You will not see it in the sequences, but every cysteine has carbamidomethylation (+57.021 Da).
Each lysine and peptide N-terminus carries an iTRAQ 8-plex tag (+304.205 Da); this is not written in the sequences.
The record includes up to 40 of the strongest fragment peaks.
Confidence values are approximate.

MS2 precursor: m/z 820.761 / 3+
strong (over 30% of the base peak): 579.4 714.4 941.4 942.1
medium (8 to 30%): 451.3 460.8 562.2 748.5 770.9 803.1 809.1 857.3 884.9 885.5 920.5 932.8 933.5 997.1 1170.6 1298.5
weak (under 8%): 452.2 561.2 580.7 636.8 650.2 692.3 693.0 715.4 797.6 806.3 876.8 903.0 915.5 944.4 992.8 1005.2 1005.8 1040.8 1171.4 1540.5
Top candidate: FVSDNDGMQELNNIQK (0.99)
Mods: only the fixed ones
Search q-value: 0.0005
Protein: Peroxisomal membrane protein PEX14 (PEX14, P53112)
Measured neutral mass: 2459.261 Da
Fragment assignments: 941.4 -> b14++, 579.4 -> y2, 714.4 -> b10++, 451.3 -> y1, 770.9 -> b11++, 884.9 -> b13++, 1170.6 -> b8, 460.8 -> y5++, 562.2 -> y2-NH3, 1298.5 -> b9, 920.5 -> y5, 932.8 -> b14-H2O++ or b14-NH3++, 636.8 -> y8-H2O++, 806.3 -> y4, 1005.2 -> y15++, 1540.5 -> b11, 692.3 -> y3, 797.6 -> y11++, 903.0 -> y13-H2O++, 1171.4 -> b8 13C, 1005.8 -> b15++

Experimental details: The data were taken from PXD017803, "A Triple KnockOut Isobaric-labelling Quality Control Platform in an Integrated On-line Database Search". The material is from Saccharomyces cerevisiae. The sample was digested using trypsin. Fragmentation type: CID. The fragment scans are low resolution (about ±0.5 m/z).